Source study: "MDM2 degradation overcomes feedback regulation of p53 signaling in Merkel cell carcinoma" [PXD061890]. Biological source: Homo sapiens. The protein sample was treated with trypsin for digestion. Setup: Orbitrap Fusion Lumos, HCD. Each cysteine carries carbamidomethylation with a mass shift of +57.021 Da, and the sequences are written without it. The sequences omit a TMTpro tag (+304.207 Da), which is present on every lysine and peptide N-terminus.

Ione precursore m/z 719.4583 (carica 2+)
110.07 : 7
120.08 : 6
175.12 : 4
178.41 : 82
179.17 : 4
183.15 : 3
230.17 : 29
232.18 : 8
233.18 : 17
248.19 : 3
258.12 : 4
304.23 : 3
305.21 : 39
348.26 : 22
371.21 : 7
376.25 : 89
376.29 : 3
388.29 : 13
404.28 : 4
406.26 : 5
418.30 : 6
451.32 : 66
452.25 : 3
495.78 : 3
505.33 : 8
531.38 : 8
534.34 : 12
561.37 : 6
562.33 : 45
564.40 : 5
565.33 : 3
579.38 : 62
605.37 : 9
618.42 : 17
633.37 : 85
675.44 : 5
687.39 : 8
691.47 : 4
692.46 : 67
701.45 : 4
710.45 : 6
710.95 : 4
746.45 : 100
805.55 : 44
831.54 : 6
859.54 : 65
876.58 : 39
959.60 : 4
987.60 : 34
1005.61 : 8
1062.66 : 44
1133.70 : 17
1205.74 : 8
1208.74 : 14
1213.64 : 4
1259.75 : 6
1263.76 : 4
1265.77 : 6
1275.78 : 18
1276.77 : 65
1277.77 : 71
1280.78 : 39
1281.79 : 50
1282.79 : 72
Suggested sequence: AWALLQK
Assignment confidence: near certain
Formula: C56[13C]14H114N12[15N]4O15 | Calculated monoisotopic mass: 1436.9001 Da | Precursor error: +1.4 ppm | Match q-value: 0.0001 | Protein: Bifunctional coenzyme A synthase (COASY, Q13057) | Residues: 548-554 | Observed mass: 1436.902 Da | Residues whose order the peaks leave open: none
Peak annotations: {"y1 +K": 451.32, "y2 +Q": 579.38, "y3 +L": 692.46, "y4 +L": 805.55, "y5 +A": 876.58, "y6 +W": 1062.66, "b1 +A": 376.25, "b2 +W": 562.33, "b3 +A": 633.37, "b4 +L": 746.45, "b5 +L": 859.54, "b6 +Q": 987.60, "y2-H2O": 561.37, "y3-NH3": 675.44, "a1": 348.26, "a2": 534.34, "a3": 605.37, "a5": 831.54, "a6": 959.60, "p-H2O++": 710.45, "p-NH3++": 710.95, "internal WA": 258.12, "internal WAL": 371.21, "whole tag": 305.21}